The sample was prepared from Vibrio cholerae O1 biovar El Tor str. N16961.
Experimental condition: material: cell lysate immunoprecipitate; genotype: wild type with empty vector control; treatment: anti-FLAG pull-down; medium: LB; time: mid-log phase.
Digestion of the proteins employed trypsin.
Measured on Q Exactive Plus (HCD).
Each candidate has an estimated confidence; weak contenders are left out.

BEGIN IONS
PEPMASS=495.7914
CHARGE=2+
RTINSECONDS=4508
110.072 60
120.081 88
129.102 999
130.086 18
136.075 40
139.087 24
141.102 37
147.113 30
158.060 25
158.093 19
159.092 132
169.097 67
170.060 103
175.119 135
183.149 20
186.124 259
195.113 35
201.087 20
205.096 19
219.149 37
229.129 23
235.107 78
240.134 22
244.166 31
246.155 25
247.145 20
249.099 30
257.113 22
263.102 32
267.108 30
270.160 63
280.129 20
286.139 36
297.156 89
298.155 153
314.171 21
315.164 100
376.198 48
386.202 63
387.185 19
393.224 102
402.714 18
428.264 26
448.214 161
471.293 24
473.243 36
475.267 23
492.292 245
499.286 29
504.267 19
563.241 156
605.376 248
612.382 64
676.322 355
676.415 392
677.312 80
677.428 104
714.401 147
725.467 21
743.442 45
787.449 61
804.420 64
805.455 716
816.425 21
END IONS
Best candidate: GKEAIVFAR
Est. probability: 99%
Lower-ranked matches: nothing close
Modifications: none
Calculated monoisotopic mass: 989.5658 Da
Explained intensity: 46%
Cleavages seen: 7 of 8
Taxon: Vibrio cholerae
Order taken from the database: G1-K2
Ion assignments: 120.081 = imm. F, 158.093 = y1-NH3, 169.097 = b2-NH3, 175.119 = y1, 186.124 = b2, 201.087 = internal EA, 219.149 = internal VF-CO, 229.129 = y2-NH3, 246.155 = y2, 247.145 = internal VF, 297.156 = b3-H2O, 314.171 = internal EAI, 315.164 = b3, 376.198 = y3-NH3, 386.202 = b4, 393.224 = y3, 471.293 = a5, 475.267 = y4-NH3, 492.292 = y4, 499.286 = b5, 605.376 = y5, 676.415 = y6, 787.449 = y7-H2O, 805.455 = y7